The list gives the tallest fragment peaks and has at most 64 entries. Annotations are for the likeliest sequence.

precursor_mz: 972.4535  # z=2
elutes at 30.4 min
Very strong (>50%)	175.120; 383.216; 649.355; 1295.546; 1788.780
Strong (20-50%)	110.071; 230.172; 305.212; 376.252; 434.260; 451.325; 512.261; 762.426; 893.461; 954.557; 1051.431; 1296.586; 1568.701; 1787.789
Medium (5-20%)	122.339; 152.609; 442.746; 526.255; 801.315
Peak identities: 175.120 [y1], 383.216 [y3], 512.261 [y4], 801.315 [y6], 1051.431 [y8], 1295.546 [y10], 376.252 [b1], 649.355 [b4], 762.426 [b5], 893.461 [b6], 110.071 [immonium H], 305.212 [cleaved tag]
Candidates, best first: {"(+304.21)-ASADLMSYC(+57.02)EEHAR": "firm, 99%"}
Precursor mass error: +4.5 ppm | Explained intensity: 59% | Observed mass: 1942.892 Da | Order not fixed by the main ion series: S2-D4, S7-Y8, C9-E10, H12-A13

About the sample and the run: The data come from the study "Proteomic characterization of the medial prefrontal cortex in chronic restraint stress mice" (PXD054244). Sample source (organism): Mus musculus. The sample: material: medial prefrontal cortex. The proteins were cleaved with trypsin. The mass spectrometer was Orbitrap Fusion Lumos.